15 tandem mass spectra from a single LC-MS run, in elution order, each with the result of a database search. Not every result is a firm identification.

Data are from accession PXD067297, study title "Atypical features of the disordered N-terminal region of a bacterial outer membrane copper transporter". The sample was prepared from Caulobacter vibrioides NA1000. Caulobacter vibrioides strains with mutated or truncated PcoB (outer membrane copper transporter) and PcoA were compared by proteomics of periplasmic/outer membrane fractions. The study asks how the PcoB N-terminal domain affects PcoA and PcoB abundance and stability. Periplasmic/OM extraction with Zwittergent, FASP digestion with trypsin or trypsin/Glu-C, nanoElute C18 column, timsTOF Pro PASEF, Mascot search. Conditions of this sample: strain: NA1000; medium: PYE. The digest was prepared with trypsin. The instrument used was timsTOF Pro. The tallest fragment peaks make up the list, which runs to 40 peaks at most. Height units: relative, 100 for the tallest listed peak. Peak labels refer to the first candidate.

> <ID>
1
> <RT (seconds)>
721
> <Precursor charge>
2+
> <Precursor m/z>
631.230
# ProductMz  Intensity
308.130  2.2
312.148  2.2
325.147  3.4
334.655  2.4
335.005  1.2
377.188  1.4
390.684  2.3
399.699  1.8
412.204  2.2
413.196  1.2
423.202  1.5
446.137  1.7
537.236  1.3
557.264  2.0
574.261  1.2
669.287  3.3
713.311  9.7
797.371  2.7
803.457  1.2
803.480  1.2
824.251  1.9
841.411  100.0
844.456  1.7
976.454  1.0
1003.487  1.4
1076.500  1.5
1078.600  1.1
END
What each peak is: none
Proposed peptide: none found
Observed mass: 1260.445 Da

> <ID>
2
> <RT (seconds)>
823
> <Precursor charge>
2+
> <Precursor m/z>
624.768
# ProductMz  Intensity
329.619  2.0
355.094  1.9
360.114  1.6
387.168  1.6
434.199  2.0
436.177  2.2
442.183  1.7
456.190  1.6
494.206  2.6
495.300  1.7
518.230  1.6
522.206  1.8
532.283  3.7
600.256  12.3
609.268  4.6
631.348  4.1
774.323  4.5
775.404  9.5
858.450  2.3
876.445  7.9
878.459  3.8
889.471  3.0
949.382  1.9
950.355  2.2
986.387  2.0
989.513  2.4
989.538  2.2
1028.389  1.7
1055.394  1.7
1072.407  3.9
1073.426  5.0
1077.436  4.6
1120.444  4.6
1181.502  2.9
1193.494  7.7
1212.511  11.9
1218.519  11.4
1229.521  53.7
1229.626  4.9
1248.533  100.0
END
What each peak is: none
Proposed peptide: unassigned
Observed mass: 1247.521 Da

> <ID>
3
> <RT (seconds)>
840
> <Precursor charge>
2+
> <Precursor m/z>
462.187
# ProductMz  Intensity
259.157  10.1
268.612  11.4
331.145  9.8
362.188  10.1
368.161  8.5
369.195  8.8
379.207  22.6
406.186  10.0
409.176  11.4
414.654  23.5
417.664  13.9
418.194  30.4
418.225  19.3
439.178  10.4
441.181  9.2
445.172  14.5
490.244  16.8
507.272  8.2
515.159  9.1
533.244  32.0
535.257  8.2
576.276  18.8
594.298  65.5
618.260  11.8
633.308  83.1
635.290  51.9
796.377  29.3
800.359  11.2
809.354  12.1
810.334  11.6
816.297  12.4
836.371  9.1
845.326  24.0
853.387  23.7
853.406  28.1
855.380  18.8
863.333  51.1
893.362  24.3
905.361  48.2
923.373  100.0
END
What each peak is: none
Proposed peptide: no confident match
Observed mass: 922.359 Da

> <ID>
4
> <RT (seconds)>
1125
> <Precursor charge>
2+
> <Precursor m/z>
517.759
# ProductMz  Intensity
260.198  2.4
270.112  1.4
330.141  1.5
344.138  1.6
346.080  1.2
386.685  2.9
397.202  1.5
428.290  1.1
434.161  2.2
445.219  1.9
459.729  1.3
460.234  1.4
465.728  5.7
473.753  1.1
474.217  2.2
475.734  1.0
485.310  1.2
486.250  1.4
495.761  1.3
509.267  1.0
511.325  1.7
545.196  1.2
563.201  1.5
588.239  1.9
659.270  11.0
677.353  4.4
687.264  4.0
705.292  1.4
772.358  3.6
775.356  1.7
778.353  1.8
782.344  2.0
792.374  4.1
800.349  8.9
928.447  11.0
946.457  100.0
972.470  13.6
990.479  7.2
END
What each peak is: none
Proposed peptide: not identified
Observed mass: 1033.503 Da

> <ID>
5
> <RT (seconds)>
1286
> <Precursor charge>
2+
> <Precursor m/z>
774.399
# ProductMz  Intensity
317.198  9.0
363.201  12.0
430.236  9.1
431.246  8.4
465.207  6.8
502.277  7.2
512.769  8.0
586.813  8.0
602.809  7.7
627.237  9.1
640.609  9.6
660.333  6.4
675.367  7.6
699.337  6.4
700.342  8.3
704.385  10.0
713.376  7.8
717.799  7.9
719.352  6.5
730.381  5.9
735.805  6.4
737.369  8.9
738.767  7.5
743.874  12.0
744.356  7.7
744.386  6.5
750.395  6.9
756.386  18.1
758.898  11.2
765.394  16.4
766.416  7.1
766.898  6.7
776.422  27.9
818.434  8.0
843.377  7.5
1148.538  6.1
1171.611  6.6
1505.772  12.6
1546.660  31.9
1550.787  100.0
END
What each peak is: none
Proposed peptide: unassigned
Observed mass: 1546.783 Da

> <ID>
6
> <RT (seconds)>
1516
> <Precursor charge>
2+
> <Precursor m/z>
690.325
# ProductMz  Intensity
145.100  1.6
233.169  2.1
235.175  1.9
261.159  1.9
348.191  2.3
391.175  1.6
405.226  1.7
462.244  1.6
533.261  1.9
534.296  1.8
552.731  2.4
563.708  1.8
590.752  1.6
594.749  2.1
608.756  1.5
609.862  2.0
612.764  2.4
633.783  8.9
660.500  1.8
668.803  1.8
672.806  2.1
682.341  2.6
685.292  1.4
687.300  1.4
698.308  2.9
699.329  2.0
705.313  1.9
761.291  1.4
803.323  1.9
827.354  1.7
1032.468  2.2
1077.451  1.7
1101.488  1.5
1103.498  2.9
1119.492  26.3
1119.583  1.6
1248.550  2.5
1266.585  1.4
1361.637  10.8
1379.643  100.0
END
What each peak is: none
Proposed peptide: none found
Observed mass: 1378.635 Da

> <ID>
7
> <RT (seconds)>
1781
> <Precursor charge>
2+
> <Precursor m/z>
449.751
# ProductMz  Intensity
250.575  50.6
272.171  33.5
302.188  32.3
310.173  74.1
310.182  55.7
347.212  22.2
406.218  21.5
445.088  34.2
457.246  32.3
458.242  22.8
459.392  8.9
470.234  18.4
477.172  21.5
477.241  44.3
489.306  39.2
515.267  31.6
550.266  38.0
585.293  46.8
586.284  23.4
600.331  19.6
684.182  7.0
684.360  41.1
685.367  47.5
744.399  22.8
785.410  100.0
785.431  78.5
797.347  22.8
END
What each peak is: 310.173 y2 | 457.246 y3 | 585.293 y5 | 684.360 y6 | 785.410 y7
Proposed peptide: LTVAGFYK
Est. probability: 0.85
Matched intensity: 30%
Observed mass: 897.487 Da
Residues whose order the peaks leave open: A4-G5, Y7-K8

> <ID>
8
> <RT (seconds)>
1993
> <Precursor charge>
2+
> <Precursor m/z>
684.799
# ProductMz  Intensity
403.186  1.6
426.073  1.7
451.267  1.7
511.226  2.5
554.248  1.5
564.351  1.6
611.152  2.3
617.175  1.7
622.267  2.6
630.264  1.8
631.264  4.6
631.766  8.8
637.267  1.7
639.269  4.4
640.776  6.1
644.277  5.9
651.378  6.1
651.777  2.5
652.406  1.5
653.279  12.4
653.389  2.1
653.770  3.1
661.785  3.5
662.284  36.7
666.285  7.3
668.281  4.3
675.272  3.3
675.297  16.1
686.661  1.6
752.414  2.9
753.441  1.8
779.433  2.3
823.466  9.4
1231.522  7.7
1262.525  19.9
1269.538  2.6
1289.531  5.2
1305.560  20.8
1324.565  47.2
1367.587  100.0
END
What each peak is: none
Proposed peptide: not identified
Observed mass: 1367.583 Da

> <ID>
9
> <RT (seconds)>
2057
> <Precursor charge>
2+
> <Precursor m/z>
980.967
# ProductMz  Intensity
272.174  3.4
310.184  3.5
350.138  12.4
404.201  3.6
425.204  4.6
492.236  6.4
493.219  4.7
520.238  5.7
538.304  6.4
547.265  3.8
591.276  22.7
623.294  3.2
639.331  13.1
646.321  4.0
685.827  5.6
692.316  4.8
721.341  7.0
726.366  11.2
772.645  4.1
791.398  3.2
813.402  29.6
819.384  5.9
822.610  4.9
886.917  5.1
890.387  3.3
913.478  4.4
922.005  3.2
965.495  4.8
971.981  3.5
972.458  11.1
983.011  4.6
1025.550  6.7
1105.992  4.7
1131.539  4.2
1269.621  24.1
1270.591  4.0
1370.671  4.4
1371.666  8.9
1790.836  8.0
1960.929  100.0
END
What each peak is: none
Proposed peptide: no peptide assigned
Observed mass: 1959.919 Da

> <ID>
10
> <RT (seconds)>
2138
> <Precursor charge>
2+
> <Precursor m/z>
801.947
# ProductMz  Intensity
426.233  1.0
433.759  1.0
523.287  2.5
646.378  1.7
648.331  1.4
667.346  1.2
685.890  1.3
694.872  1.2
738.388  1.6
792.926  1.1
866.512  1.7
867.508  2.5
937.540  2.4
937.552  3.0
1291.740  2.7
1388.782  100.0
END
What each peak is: none
Proposed peptide: no reliable match
Observed mass: 1601.879 Da

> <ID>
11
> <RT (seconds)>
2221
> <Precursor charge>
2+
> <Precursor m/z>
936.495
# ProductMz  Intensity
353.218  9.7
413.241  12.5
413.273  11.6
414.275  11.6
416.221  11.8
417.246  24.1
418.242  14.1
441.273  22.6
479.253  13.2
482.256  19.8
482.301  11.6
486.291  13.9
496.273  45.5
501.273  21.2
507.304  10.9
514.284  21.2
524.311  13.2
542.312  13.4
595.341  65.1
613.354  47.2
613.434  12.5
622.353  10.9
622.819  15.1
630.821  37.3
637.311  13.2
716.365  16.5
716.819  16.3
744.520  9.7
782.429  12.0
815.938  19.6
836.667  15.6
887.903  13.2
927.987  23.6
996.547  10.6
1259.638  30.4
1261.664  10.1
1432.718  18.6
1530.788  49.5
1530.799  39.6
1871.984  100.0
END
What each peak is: 413.273 a4 | 417.246 y3 | 441.273 b4 | 524.311 b5-H2O | 542.312 b5 | 595.341 b6-H2O | 613.354 b6 | 716.365 y14^2 | 927.987 precursor-NH3^2 | 996.547 b10 | 1259.638 y12 | 1530.799 y15 | 1871.984 precursor
Proposed peptide: ELVVTAPNTAGAM[Oxidation]AIEIR
Est. probability: 0.90
Matched intensity: 47%
Observed mass: 1870.975 Da
Residues whose order the peaks leave open: E1-V3, P7-A10, G11-I15, E16-R18

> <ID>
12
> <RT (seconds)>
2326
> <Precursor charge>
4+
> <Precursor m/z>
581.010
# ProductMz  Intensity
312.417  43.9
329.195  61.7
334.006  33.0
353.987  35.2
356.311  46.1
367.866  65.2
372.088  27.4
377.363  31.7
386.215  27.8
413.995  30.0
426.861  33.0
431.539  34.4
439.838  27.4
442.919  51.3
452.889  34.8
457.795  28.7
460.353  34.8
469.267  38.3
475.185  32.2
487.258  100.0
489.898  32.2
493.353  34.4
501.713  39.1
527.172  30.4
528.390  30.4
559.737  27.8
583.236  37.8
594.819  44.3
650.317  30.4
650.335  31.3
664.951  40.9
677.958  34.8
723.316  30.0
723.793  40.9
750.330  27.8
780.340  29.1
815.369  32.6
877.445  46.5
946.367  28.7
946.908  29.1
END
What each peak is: none
Proposed peptide: unknown
Observed mass: 2320.011 Da

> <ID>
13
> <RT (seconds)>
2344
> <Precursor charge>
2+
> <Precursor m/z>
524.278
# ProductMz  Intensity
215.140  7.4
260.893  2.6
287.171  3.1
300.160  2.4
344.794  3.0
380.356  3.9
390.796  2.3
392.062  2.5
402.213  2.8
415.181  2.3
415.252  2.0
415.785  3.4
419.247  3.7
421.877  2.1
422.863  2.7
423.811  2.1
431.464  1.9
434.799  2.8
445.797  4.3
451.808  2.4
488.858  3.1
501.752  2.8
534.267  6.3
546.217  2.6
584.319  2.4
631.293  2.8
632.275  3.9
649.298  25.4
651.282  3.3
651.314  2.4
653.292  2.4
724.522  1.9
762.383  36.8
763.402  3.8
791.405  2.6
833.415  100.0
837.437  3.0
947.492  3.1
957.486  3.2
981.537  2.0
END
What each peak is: none
Proposed peptide: unassigned
Observed mass: 1046.541 Da

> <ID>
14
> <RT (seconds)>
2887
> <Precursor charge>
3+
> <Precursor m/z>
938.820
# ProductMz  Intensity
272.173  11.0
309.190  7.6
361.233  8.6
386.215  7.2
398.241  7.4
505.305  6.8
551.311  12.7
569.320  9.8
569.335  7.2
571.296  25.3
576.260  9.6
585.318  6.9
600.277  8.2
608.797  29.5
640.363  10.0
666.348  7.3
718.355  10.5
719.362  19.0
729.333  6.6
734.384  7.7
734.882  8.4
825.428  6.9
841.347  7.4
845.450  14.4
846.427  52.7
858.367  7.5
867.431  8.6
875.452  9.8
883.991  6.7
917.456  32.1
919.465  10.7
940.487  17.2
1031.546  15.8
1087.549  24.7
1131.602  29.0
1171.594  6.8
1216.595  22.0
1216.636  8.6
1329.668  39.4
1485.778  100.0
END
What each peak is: 272.173 y2 | 386.215 y3 | 571.296 y5 | 666.348 y12^2 | 718.355 y6 | 734.384 y14-H2O^2 | 734.882 y14-NH3^2 | 845.450 b8 | 846.427 y7 | 917.456 y8 | 919.465 y17-H2O^2 | 1087.549 b10 | 1131.602 y10 | 1216.595 b11 | 1329.668 b12 | 1485.778 y14
Proposed peptide: FIVNGSNINQEIPGSLTLAQFNANPR
Est. probability: 0.90
Matched intensity: 62%
Observed mass: 2813.438 Da
Residues whose order the peaks leave open: F1-I8, N9-Q10, P13-G14, S15-L16, T17-L18, N22-A23, P25-R26

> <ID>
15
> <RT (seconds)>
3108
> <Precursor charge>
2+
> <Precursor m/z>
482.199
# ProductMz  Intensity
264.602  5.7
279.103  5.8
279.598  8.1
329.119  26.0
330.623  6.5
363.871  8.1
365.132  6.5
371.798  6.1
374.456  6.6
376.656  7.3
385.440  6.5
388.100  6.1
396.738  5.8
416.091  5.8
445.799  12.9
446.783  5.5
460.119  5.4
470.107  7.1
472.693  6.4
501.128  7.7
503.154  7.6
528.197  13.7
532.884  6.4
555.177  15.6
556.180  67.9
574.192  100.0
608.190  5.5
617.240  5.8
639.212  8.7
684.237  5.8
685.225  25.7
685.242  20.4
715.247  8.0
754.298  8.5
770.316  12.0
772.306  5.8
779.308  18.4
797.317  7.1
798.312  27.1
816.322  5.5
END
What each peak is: none
Proposed peptide: unidentified
Observed mass: 962.383 Da